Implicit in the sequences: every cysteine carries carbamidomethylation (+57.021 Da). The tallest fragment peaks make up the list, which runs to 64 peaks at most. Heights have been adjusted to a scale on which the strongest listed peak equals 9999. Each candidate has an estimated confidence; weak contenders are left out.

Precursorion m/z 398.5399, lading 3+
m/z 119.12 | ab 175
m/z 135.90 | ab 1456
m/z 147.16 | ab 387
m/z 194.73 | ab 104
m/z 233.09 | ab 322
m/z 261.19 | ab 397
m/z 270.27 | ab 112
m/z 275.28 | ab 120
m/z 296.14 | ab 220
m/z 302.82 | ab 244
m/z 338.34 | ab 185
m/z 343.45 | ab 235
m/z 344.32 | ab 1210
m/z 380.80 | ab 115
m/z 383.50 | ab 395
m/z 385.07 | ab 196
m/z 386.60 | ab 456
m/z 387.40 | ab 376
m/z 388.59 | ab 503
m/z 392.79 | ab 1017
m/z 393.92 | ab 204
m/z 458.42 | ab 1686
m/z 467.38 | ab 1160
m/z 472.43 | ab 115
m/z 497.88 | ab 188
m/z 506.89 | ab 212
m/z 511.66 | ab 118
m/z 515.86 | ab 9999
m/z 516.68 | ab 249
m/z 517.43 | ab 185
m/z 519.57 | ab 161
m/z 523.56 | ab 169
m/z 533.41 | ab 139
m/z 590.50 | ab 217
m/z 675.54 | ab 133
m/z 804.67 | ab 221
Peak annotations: 135.90 is immonium Y | 147.16 is y1 | 302.82 is b5^2 | 506.89 is y9-H2O^2 | 515.86 is y9^2 | 590.50 is y5
Putative peptide: YEVDPTDVKK - medium
Observed mass: 1192.598 Da

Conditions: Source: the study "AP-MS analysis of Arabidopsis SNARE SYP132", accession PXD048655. Origin (species): Arabidopsis thaliana. Recorded for this sample: material: plasma membrane fraction, GFP-trap co-immunoprecipitate. Digestion: trypsin. Fragmentation was carried out by CID, with LTQ Orbitrap Elite as the instrument. Low-resolution MS/MS; allow 0.5 m/z on fragment masses.